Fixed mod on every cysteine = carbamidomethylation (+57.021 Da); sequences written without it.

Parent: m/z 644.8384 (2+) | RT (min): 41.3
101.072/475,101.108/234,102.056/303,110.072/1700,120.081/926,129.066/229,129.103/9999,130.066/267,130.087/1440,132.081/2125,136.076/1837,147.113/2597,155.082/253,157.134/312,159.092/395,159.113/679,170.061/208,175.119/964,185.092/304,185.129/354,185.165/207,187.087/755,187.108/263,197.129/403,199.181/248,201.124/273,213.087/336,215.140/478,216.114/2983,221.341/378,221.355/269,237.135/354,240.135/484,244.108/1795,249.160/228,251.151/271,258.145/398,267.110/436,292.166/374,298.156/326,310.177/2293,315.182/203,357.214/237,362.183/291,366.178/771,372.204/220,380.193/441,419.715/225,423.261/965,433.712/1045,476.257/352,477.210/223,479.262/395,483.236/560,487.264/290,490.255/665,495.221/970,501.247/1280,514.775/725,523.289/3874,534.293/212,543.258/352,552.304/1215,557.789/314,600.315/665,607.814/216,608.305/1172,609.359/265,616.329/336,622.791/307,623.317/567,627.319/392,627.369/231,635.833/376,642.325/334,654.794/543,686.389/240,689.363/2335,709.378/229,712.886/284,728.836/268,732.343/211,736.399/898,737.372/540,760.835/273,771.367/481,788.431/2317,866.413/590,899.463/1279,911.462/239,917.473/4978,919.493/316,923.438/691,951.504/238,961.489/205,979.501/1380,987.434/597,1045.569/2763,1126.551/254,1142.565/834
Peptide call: GWKEVHELYK
Est. probability: 99%
Elemental formula: C61H89N15O16
Calculated monoisotopic mass: 1287.6612 Da
Precursor error: +0.8 ppm
Intensity explained: 74%
Source protein: RNA-binding protein RO60 (RO60, P10155)
Position in protein: 205-214
Protein's organism: Homo sapiens
Neutral mass: 1287.662 Da
Ion assignments:
* 101.11 = imm K
* 102.06 = imm E
* 110.07 = imm H
* 129.10 = y1-H2O
* 130.09 = y1-NH3
* 136.08 = imm Y
* 147.11 = y1
* 159.09 = imm W
* 216.11 = a2
* 237.14 = int. VH
* 240.14 = int. KE-H2O
* 244.11 = b2
* 258.15 = int. KE
* 267.11 = int. HE
* 292.17 = y2-H2O
* 310.18 = y2
* 315.18 = int. WK
* 357.21 = int. KEV
* 362.18 = int. HEL-H2O
* 366.18 = int. EVH
* 372.20 = b3
* 380.19 = int. HEL
* 423.26 = y3
* 433.71 = b7^2
* 479.26 = int. VHEL
* 483.24 = b4-H2O
* 490.26 = b8^2
* 495.22 = int. EVHE
* 501.25 = b4
* 514.78 = y8-NH3^2
* 523.29 = y8^2
* 534.29 = y4-H2O
* 543.26 = int. HELY
* 552.30 = y4
* 600.32 = b5
* 607.81 = y9-NH3^2
* 616.33 = y9^2
* 635.83 = parent-H2O^2
* 689.36 = y5
* 709.38 = a6
* 737.37 = b6
* 788.43 = y6
* 866.41 = b7
* 899.46 = y7-H2O
* 917.47 = y7
* 951.50 = a8
* 961.49 = b8-H2O
* 979.50 = b8
* 1045.57 = y8
* 1142.57 = b9

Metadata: Material from Homo sapiens was analysed. The sample: material: bladder tissue; method: LC-MS/MS, Q Exactive HF. The protein sample was treated with trypsin for digestion. Method used for fragmentation: HCD.